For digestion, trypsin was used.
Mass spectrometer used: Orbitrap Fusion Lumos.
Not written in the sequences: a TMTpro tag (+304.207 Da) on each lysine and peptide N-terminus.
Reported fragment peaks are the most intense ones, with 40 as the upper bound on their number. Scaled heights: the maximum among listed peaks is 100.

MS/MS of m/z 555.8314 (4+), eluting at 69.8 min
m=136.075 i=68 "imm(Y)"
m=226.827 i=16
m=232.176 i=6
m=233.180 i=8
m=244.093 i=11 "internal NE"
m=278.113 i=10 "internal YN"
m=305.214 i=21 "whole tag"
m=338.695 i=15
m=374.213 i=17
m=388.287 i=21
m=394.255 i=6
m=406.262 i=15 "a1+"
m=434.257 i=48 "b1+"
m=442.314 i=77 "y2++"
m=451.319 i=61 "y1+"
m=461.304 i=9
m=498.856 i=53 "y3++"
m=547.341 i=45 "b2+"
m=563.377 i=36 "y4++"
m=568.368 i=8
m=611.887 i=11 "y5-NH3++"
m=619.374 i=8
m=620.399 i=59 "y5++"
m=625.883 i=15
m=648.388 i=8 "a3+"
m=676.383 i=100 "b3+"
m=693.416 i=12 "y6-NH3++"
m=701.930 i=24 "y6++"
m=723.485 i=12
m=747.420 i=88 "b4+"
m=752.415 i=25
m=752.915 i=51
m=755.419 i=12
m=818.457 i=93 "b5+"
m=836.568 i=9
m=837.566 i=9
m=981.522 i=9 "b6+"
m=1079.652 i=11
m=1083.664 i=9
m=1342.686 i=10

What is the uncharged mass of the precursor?
From (m/z − 1.00728) × 4 we get 2219.296 Da.

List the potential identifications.
EIEAAYNELKK [99%]

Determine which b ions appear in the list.
b1, b2, b3, b4, b5 and b6.

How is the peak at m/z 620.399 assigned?
It is y5++ at m/z 620.399: the last 5 residues (NELKK), charge 2+.

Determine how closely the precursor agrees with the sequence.
The calculated value is m/z 555.8319, and the resulting error is -0.8 ppm.

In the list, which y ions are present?
y1, y2, y3, y4, y5 and y6.